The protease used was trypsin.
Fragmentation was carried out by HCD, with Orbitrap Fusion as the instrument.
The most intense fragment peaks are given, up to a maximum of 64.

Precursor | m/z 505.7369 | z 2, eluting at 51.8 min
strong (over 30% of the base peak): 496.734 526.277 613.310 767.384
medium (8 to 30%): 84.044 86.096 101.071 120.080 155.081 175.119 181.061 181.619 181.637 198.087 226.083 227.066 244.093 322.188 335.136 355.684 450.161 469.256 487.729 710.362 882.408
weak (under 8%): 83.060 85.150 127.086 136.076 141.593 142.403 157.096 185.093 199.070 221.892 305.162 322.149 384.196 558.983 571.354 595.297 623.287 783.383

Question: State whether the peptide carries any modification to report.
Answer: Nope.

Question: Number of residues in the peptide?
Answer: 9 amino acid residues.

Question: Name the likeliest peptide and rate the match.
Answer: QDGPSGFFR
Chance of being right: 99%

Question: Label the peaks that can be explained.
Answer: y(1) 175.119, y(2) 322.188, y(3) 469.256, y(4) 526.277, y(5) 613.310, y(6) 710.362, y(6)^2+ 355.684, y(7) 767.384, y(7)^2+ 384.196, y(8) 882.408, b(2) 244.093, y(2)-NH3 305.162, y(5)-H2O 595.297, b(2)-H2O 226.083, b(2)-NH3 227.066, a(1) 101.071, p-H2O^2+ 496.734, int(GP-CO) 127.086, int(GP) 155.081, int(PS-CO) 157.096, int(PS) 185.093, imm(Q-NH3) 84.044, imm(F) 120.080